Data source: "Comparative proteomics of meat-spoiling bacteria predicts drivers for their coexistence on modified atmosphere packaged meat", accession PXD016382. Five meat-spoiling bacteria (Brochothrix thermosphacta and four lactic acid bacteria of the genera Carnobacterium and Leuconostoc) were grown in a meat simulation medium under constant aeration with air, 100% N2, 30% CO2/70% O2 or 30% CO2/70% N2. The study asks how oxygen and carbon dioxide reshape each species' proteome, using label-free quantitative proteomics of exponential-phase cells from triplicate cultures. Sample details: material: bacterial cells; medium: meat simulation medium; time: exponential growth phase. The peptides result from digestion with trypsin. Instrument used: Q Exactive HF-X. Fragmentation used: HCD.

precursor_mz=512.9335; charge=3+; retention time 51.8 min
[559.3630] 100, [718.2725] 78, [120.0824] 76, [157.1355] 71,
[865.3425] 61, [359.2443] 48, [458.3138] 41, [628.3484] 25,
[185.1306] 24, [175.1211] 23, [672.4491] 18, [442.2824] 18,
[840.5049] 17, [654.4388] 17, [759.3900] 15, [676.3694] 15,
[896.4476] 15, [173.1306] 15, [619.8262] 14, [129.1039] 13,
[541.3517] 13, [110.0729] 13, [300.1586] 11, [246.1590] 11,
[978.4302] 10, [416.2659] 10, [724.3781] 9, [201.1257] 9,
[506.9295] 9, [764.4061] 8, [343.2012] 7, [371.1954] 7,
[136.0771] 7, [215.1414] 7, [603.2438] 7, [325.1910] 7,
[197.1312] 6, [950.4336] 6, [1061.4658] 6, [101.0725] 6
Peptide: ERSDDDFLTVIAR (confidence 0.99)
Modifications: none
Molecular formula: C65H105N19O24
Theoretical neutral mass: 1535.7580 Da
Precursor error: +13.4 ppm
Backbone bonds with an ion: 8 of 12
Residues the ladder does not order: E1-D5
Matched peaks: y(1) = 175.1211, y(2) = 246.1590, y(3) = 359.2443, y(4) = 458.3138, y(5) = 559.3630, y(6) = 672.4491, b(5) = 603.2438, b(6) = 718.2725, b(7) = 865.3425, b(8) = 978.4302, y(5)-H2O = 541.3517, y(6)-H2O = 654.4388, b(9)-H2O = 1061.4658, a(8) = 950.4336, p-H2O³⁺ = 506.9295, int. TV-CO = 173.1306, int. LT-H2O = 197.1312, int. TV = 201.1257, int. LT = 215.1414, F immonium = 120.0824
Probable second peptide in the scan: AILTQLHMPDLQR (3+, m/z 512.62): b(2) = 185.1306, y(3) = 416.2659, y(5) = 628.3484, y(6) = 759.3900, y(7) = 896.4476